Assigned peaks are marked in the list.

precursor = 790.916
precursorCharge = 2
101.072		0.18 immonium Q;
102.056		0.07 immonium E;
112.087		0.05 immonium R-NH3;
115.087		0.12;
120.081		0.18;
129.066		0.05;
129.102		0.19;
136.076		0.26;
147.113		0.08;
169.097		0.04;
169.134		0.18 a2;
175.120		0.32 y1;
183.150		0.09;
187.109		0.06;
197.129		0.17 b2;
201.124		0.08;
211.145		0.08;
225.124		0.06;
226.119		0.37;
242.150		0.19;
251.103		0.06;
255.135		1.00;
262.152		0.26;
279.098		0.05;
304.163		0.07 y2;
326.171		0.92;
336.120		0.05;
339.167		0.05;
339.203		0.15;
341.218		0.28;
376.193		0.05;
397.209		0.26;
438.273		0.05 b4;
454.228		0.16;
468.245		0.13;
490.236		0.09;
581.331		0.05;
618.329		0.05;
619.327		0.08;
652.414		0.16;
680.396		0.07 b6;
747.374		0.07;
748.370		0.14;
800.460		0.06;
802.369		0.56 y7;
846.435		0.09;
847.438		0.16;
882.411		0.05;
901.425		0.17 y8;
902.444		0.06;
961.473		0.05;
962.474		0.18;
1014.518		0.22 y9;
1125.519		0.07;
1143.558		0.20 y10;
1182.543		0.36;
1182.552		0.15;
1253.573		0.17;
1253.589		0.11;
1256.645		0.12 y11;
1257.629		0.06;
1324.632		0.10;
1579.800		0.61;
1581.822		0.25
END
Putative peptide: VPQLEIVPNSAEER
Estimated confidence: 99%
Elemental formula: C68H113N19O24
Cleavages seen: 8 of 13
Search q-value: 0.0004
Protein: Alpha-S1-casein (CSN1S1, P02662)
Position in protein: 121-134
Organism: Bos taurus
Neutral mass: 1579.817 Da
Order not shown by the fragments: V1-P2, P8-E12

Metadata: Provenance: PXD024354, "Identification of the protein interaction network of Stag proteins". The sample was obtained from Homo sapiens. Enzymatic digestion was performed using trypsin. MS used: Q Exactive. Processing: isotope clusters collapsed and converted to charge 1; other peaks left as measured.